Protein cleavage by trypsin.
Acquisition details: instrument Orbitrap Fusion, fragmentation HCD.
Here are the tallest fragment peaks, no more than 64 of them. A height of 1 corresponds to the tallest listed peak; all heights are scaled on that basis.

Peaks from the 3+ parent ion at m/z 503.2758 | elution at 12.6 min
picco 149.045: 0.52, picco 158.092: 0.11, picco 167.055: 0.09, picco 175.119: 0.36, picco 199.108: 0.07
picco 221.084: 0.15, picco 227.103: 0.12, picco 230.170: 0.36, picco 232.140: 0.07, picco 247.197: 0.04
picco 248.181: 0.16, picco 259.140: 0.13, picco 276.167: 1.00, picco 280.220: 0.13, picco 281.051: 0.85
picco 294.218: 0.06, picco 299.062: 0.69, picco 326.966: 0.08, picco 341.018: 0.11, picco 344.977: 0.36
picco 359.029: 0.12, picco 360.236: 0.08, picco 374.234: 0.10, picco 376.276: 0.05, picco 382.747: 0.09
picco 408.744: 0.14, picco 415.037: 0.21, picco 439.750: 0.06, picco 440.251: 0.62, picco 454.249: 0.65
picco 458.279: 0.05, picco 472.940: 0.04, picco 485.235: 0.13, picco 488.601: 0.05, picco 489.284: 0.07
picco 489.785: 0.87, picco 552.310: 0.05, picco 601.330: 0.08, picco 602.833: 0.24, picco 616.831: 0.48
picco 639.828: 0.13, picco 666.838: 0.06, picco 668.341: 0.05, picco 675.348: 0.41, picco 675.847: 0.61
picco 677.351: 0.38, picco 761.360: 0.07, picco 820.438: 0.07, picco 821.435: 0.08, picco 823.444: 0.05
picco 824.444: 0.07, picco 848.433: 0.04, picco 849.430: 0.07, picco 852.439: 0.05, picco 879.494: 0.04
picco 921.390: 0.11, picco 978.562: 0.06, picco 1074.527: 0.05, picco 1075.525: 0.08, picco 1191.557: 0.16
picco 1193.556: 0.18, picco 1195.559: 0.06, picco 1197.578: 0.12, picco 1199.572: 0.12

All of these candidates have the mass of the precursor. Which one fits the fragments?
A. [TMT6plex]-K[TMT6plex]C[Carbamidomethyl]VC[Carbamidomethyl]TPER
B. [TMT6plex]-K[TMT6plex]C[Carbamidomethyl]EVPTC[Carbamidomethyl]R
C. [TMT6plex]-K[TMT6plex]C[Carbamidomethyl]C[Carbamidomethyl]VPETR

C, peptide [TMT6plex]-K[TMT6plex]C[Carbamidomethyl]C[Carbamidomethyl]VPETR. The number of matched b and y ions is 6 for A, 5 for B and 10 for C.

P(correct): 99%
Annotated peaks: 175.119 y1 | 276.167 y2 | 601.330 y5 | 761.360 y6 | 921.390 y7 | 294.218 b1^2 | 374.234 b2^2 | 454.249 b3^2 | 552.310 b5^2 | 616.831 b6^2 | 158.092 y1-NH3 | 259.140 y2-NH3 | 485.235 y4-NH3 | 879.494 a3 | 230.170 cleaved tag